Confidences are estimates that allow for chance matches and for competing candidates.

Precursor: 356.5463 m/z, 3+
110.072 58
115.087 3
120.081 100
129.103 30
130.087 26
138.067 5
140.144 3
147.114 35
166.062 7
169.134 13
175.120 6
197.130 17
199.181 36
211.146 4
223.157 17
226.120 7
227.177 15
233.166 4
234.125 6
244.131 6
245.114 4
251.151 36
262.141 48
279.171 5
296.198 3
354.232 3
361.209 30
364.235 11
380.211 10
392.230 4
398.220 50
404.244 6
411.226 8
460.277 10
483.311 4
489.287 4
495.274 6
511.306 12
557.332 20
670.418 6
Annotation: 147.114 y1 +K | 262.141 y2 +D | 361.209 y3 +V | 460.277 y4 +V | 557.332 y5 +P | 279.171 y5^2+ | 670.418 y6 +L | 404.244 y7^2+ +H | 398.220 b3 +FLH | 511.306 b4 +L | 129.103 y1-18 | 130.087 y1-17 | 244.131 y2-18 | 245.114 y2-17 | 380.211 b3-18 | 233.166 a2 | 483.311 a4 | 169.134 int PV-28 | 197.130 int PV | 211.146 int LP | 223.157 int LH-28 | 251.151 int LH | 296.198 int PVV | 364.235 int LHL | 411.226 int PVVD | 110.072 imm. H | 120.081 imm. F
Sequence: FLHLPVVDK
Estimated probability: 99%
Mods: none | Calculated mass: 1066.6175 Da | Precursor error: -0.4 ppm | Intensity explained: 85% | Backbone bonds with an ion: 7 of 8 | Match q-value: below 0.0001 | Residues the ladder does not order: F1-L2

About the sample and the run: The digestion used trypsin. Fragmentation = HCD.